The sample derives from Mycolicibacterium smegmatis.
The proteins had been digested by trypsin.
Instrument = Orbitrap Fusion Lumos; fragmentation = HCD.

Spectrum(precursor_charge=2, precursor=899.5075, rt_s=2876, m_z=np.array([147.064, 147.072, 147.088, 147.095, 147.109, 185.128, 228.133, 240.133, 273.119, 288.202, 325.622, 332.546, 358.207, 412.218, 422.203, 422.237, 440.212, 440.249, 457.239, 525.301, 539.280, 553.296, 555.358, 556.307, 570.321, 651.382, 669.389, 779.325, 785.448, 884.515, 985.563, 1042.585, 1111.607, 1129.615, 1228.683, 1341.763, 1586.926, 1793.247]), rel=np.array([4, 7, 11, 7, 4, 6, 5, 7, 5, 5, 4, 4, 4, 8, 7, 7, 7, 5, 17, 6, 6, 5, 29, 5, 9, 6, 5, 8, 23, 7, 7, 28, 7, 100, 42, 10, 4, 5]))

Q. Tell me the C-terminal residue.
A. R (arginine).

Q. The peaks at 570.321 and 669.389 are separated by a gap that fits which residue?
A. With a residue mass of 99.068, valine (V) matches the gap of 99.068.

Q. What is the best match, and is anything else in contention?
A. IAGTNLVSGTVTEPGILR, probability 0.99

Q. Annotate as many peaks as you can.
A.
185.128,b2
228.133,int NL
273.119,int GTN
288.202,y2
440.212,b5-NH3
457.239,b5
553.296,b6-NH3
555.358,y5
556.307,y11-H2O++
570.321,b6
651.382,b7-H2O
669.389,b7
785.448,y7
884.515,y8
985.563,y9
1042.585,y10
1111.607,y11-H2O
1129.615,y11
1228.683,y12
1341.763,y13

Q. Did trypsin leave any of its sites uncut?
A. No site was missed.

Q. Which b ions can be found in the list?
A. b2, b5, b6 and b7.

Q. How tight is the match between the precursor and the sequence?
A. The calculated m/z equals 899.5071; accordingly, the error equals +0.5 ppm.